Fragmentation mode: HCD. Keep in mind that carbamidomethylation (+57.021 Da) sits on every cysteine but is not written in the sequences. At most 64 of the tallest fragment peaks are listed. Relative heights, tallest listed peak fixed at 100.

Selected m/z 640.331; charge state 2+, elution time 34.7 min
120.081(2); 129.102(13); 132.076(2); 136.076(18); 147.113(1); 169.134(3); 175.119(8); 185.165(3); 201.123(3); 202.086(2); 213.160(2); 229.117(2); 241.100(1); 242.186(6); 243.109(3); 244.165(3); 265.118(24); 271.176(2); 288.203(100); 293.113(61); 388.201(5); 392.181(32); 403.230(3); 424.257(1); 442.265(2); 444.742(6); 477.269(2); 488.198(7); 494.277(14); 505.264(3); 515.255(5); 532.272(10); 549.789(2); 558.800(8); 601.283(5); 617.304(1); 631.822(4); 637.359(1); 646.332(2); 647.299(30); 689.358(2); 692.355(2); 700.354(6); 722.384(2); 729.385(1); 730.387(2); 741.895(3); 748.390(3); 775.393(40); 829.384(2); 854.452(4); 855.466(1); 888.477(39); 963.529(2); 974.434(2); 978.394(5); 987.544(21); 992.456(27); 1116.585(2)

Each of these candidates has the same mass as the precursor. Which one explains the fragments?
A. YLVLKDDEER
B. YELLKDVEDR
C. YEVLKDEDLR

Answer: C (YEVLKDEDLR).

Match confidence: 99%
Fragment assignments:
| m/z | ion |
|---|---|
| 175.119 | y1 |
| 288.203 | y2 |
| 403.230 | y3 |
| 532.272 | y4 |
| 647.299 | y5 |
| 775.393 | y6 |
| 388.201 | y6 2+ |
| 888.477 | y7 |
| 444.742 | y7 2+ |
| 987.544 | y8 |
| 494.277 | y8 2+ |
| 1116.585 | y9 |
| 558.800 | y9 2+ |
| 293.113 | b2 |
| 392.181 | b3 |
| 505.264 | b4 |
| 748.390 | b6 |
| 992.456 | b8 |
| 271.176 | y2-NH3 |
| 549.789 | y9-H2O 2+ |
| 265.118 | a2 |
| 477.269 | a4 |
| 631.822 | p-NH3 2+ |
| 185.165 | int(VL-CO) |
| 201.123 | int(EV-CO) |
| 213.160 | int(VL) |
| 229.117 | int(EV) |
| 242.186 | int(LK) |
| 488.198 | int(KDED) |
| 136.076 | Imm-Y |